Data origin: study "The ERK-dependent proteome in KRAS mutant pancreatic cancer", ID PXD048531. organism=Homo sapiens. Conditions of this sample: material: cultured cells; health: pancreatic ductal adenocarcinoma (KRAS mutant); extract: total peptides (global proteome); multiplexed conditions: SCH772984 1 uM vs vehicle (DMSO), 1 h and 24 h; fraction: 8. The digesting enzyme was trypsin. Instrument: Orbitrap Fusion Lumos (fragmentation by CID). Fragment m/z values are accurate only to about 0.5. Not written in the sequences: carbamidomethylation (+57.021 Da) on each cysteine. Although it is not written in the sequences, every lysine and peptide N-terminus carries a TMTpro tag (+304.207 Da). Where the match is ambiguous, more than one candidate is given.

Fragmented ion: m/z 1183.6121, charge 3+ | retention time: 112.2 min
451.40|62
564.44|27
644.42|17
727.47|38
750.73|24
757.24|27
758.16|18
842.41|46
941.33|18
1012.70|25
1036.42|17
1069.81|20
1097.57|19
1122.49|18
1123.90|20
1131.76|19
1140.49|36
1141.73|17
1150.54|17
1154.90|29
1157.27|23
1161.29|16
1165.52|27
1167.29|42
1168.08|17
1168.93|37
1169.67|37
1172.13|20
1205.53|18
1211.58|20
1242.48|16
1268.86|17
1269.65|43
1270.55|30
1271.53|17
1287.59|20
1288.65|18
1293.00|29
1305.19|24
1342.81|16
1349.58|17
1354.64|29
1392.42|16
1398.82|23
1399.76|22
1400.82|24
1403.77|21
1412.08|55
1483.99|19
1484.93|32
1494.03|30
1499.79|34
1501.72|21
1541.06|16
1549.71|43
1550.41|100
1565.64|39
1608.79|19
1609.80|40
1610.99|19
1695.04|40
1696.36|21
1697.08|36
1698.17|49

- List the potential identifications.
  DVQNTFYDIVAELGAMEHAQAVDYIK (secure, 99%)

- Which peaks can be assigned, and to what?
  451.40 (y(1)), 564.44 (y(2)), 727.47 (y(3)), 842.41 (y(4)), 1012.70 (y(6)), 1036.42 (b(16)^2), 1131.76 (y(18)^2), 1140.49 (y(7)), 1169.67 (b(18)^2), 1205.53 (b(19)^2), 1211.58 (y(8)), 1287.59 (b(8)), 1288.65 (b(8) M+1), 1354.64 (b(22)^2), 1400.82 (b(9)), 1412.08 (b(23)^2), 1499.79 (b(10)), 1549.71 (b(25)^2), 1565.64 (y(25)^2), 1608.79 (y(11))

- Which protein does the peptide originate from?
  NADPH--cytochrome P450 reductase (POR, P16435), residues 638 to 663.

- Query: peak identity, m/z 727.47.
  m/z 727.47 represents y(3), namely the last 3 residues (YIK), charge 1+.

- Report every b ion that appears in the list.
  b8, b9, b10, b16, b18, b19, b22, b23 and b25.

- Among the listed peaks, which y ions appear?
  y1, y2, y3, y4, y6, y7, y8, y11, y18 and y25.